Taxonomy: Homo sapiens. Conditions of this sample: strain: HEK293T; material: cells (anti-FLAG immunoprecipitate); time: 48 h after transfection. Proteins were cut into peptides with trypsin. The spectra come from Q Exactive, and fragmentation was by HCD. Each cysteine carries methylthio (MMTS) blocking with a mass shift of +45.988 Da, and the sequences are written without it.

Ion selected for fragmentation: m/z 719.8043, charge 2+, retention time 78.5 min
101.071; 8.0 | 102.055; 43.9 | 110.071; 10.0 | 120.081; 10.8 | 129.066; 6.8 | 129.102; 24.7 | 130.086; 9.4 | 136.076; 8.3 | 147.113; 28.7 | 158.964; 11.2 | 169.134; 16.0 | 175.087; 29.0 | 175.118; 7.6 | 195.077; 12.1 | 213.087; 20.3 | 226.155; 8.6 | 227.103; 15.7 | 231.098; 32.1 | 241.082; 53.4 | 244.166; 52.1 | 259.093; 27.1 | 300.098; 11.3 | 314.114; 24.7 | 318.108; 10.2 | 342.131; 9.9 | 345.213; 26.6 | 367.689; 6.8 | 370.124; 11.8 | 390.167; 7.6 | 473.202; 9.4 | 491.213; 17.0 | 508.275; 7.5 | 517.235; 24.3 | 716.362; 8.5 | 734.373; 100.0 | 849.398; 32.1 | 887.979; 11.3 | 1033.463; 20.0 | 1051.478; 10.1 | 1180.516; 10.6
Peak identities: 147.113 (y1 +K); 244.166 (y2 +P); 345.213 (y3 +T); 508.275 (y4 +Y); 734.373 (y6 +PE); 367.689 (y6^2+); 849.398 (y7 +D); 1051.478 (y8 +W(+15.99)); 1180.516 (y9 +E); 259.093 (b2 +EE); 129.102 (y1-H2O); 130.086 (y1-NH3); 226.155 (y2-H2O); 716.362 (y6-H2O); 1033.463 (y8-H2O); 517.235 (y8-H2O^2+); 241.082 (b2-H2O); 370.124 (b3-H2O); 102.055 (a1); 231.098 (a2); 213.087 (int DP); 227.103 (int PE); 318.108 (int W(+15.99)D); 342.131 (int DPE); 390.167 (int PEY); 491.213 (int PEYT); 136.076 (imm Y)
Proposed peptide: EEEW(+15.99)DPEYTPK
Match confidence: probable, 90%
Mods: oxidation on W4
Molecular formula: C64H87N13O25
Theoretical neutral mass: 1437.5936 Da
Error: +0.3 ppm
Matched intensity: 79%
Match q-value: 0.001
Measured neutral mass: 1437.594 Da